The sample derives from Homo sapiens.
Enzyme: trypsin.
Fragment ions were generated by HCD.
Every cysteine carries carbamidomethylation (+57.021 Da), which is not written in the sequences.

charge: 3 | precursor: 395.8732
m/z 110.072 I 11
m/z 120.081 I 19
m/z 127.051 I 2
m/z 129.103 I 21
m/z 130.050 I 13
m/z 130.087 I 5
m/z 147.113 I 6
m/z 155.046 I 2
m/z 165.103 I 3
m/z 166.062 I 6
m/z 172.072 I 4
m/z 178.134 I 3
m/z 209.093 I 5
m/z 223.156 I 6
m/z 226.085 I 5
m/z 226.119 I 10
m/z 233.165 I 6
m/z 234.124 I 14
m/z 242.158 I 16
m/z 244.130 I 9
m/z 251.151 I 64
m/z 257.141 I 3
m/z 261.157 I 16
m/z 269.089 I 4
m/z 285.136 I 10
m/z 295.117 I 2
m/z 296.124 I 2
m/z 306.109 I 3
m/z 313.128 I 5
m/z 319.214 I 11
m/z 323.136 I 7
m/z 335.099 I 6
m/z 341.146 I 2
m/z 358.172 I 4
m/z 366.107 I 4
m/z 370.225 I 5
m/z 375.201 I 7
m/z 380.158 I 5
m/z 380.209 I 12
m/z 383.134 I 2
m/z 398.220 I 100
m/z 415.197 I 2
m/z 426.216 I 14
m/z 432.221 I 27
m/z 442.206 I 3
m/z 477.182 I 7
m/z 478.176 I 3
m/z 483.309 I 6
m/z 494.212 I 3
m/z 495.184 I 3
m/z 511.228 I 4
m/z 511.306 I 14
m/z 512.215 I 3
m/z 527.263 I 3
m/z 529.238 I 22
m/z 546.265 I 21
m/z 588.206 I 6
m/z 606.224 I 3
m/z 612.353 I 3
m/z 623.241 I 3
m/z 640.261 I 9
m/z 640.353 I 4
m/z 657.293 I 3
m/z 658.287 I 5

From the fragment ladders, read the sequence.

Precursor record: m/z 395.8732 | charge 3+ | neutral mass 1184.598 Da.

From a start of water plus a proton (19.018), the y ions read from the C-terminal end:
y1 147.113: +128.095 = K
y2 261.157: +114.044 = N
y3 375.201: +114.044 = N
y4 432.221: +57.020 = G
y5 546.265: +114.044 = N
Going from the last y ion to the whole peptide (MH+): 639.34 = unidentified residues

b series read N-terminus first; origin at a proton (1.007):
b2 251.151: +250.144 = perhaps H + L/I (order unknown)
b3 398.220: +147.069 = F
b4 511.306: +113.086 = L/I
b5 640.353: +129.047 = E

These singly charged ions give only part of the sequence: (250.144 Da)FLENGNNK. Leu and Ile weigh the same, so both are written L.

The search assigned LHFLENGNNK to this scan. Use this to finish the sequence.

- LH: calculated 250.143, observed 250.144
The peptide's calculated mass is 1184.594 Da.

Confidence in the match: almost certain, 99%
Fragment ions: 398.220 (b3) | 251.151 (b2) | 432.221 (y4) | 529.238 (y5-NH3) | 546.265 (y5) | 129.103 (y1-H2O) | 120.081 (imm. F) | 261.157 (y2) | 511.306 (b4) | 380.209 (b3-H2O) | 110.072 (imm. H) | 285.136 (internal-HF) | 244.130 (y2-NH3) | 375.201 (y3) | 483.309 (a4) | 147.113 (y1) | 223.156 (a2) | 370.225 (a3) | 658.287 (y6-NH3) | 130.087 (y1-NH3) | 640.353 (b5) | 172.072 (internal-NG) | 358.172 (y3-NH3) | 527.263 (internal-HFLE) | 657.293 (y6-H2O) | 257.141 (internal-HF-CO) | 612.353 (a5) | 415.197 (y4-NH3)